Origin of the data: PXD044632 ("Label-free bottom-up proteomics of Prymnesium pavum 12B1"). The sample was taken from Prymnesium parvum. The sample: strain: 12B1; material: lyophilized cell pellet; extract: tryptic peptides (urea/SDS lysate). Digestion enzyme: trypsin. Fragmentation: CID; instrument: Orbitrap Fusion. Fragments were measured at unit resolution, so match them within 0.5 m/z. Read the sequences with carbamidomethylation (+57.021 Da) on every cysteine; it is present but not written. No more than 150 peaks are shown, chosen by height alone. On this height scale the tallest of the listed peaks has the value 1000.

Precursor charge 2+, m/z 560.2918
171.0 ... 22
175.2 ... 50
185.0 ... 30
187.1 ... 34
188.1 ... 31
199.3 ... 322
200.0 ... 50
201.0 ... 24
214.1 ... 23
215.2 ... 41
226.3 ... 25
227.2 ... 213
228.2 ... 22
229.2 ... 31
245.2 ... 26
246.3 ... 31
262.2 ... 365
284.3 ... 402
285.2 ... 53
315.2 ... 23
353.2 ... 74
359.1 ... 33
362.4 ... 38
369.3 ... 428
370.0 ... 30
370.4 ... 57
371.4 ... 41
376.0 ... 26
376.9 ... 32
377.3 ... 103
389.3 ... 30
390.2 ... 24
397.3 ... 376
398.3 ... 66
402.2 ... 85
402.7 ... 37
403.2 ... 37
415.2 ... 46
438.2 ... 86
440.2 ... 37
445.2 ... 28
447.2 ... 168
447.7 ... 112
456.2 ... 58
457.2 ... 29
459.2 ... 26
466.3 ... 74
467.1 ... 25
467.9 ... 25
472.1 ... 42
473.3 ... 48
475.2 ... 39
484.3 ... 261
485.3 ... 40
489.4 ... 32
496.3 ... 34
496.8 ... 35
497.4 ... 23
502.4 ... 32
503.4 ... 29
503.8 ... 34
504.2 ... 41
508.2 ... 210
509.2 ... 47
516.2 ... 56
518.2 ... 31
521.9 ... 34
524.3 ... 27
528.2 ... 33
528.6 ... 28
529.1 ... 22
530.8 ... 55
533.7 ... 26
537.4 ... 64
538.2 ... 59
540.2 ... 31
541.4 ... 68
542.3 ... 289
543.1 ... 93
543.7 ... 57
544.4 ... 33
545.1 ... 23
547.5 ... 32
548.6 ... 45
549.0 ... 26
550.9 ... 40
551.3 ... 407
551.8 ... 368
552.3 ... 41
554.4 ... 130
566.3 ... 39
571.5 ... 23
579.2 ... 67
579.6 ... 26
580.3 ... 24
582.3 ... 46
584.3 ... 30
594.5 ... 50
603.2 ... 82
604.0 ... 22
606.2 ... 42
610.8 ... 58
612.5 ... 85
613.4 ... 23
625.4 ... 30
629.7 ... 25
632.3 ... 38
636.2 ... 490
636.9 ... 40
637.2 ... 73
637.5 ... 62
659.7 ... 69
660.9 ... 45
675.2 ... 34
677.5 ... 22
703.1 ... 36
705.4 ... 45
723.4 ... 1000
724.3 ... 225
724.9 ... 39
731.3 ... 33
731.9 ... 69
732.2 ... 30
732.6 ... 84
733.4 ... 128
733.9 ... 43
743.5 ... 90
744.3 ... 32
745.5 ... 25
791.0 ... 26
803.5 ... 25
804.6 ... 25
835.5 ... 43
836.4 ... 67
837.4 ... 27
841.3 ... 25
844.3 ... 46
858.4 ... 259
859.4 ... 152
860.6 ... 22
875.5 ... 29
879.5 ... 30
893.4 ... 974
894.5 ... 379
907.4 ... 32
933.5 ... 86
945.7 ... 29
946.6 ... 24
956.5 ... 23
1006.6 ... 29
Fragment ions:
175.2  y1 +R
262.2  y2 +S
377.3  y3 +D
508.2  y4 +M
636.2  y6 +GA
723.4  y7 +S
836.4  y8 +L
893.4  y9 +G
447.2  y9 2+
227.2  b2 +LL
284.3  b3 +G
397.3  b4 +L
484.3  b5 +S
541.4  b6 +G
612.5  b7 +A
743.5  b8 +M
858.4  b9 +D
875.5  y9-H2O
466.3  b5-H2O
199.3  a2
551.3  p-H2O 2+
398.3  b4 M+1
485.3  b5 M+1
509.2  y4 M+1
613.4  b7 M+1
724.3  y7 M+1
744.3  b8 M+1
837.4  y8 M+1
859.4  b9 M+1
894.5  y9 M+1
Peptide candidates: {"LLGLSGAMDSR": "99%"}
Modifications: none; Calculated mass: 1118.5754 Da; Mass error: -5.7 ppm; Share of listed intensity explained: 54%; Bond coverage: 9 of 10; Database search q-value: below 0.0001; Protein: Mannosyltransferase (AB1Y20_000308, A0AB34K4Z2); Protein positions: 40-50; Organism: Prymnesium parvum